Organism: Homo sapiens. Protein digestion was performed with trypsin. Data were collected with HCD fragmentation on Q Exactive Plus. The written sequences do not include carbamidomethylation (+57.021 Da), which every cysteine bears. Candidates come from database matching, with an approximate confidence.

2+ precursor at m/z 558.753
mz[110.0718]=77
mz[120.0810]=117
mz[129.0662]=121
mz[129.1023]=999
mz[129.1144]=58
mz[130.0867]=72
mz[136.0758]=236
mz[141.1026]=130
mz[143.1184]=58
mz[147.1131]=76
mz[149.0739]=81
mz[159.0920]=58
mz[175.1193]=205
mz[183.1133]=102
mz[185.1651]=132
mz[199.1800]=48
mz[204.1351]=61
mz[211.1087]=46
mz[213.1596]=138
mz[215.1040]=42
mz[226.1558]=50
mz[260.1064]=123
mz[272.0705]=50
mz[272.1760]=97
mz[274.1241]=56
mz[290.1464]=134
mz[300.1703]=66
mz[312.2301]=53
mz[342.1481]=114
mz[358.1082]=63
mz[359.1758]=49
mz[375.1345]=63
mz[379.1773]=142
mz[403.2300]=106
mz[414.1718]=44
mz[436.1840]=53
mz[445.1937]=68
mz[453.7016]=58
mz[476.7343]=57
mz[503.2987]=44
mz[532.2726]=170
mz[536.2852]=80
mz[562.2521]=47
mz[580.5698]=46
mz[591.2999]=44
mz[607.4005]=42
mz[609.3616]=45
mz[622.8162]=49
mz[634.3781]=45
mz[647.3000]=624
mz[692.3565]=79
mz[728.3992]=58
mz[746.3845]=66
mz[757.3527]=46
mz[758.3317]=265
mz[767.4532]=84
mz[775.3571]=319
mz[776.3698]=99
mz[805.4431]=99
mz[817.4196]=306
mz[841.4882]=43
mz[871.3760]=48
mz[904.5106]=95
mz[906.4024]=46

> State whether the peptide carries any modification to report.
Yes. On the peptide: cyclisation to pyroglutamate on the N-terminus.

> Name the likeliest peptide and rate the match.
1) (-17.03)-QVMQDELDR | 0.99

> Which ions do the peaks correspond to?
129.1144  immonium R
175.1193  y1
183.1133  a2
211.1087  b2
290.1464  y2
342.1481  b3
359.1758  int VMQ
375.1345  int MQD
379.1773  y6-H2O++
403.2300  y3
445.1937  y7-NH3++
453.7016  y7++
532.2726  y4
647.3000  y5
757.3527  y6-H2O
758.3317  y6-NH3
775.3571  y6
906.4024  y7

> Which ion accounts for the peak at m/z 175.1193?
m/z 175.1193 is identified as y1, representing the last residue (R), charge 1+.

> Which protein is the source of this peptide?
Unconventional myosin-Va (MYO5A, Q9Y4I1), residues 1170 to 1178.

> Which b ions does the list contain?
b2 and b3.

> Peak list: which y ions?
y1, y2, y3, y4, y5, y6 and y7.